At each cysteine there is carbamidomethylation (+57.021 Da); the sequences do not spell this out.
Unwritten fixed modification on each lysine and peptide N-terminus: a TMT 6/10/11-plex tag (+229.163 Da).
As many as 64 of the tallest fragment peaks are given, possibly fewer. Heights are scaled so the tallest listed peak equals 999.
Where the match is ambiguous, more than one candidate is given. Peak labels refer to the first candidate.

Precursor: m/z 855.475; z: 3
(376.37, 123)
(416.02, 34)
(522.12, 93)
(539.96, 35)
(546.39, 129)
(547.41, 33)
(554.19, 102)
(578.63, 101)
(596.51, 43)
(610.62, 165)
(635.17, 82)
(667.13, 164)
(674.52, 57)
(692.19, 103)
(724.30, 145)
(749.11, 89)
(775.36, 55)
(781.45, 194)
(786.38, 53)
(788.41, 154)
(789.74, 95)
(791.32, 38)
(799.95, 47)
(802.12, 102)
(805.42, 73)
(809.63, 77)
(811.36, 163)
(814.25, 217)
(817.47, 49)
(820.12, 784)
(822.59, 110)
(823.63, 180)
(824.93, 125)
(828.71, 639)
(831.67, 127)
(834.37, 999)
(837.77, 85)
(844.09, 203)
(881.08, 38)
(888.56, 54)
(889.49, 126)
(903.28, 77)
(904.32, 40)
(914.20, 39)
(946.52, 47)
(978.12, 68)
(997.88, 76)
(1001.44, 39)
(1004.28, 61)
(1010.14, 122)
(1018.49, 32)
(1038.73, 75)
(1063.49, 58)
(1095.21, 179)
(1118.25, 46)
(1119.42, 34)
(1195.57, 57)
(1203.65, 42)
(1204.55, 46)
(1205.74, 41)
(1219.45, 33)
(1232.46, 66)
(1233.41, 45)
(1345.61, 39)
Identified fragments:
- y1, 376.37
- b4^2, 416.02
- y3, 546.39
- y3 iso1, 547.41
- b6^2, 554.19
- b7^2, 610.62
- b8^2, 667.13
- y4, 674.52
- b9^2, 724.30
- y5, 788.41
- b11-H2O^2, 822.59
- b11^2, 831.67
- b14^2, 1010.14
- b15^2, 1038.73
- b16^2, 1095.21
- y10, 1345.61
Leading candidate: KGGEM(ox)EILNNTDNQGIK [0.90]
Formula: C100[13C]12H189N26[15N]3O36S
Explained intensity: 23%
Cleavages seen: 11 of 16
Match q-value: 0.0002
Protein: Ras GTPase-activating-like protein IQGAP2 (IQGAP2, Q13576)

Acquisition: Sample from Homo sapiens. The sample: run type: fraction series; material: hiPSC-derived pancreatic endocrine cells and adult pancreatic islets (mixed in TMT pool); extract: basic pH reversed-phase peptide fraction. Digestion of the proteins employed trypsin. Fragmentation by CID; spectra measured on Orbitrap Fusion. Fragments were measured at unit resolution, so match them within 0.5 m/z.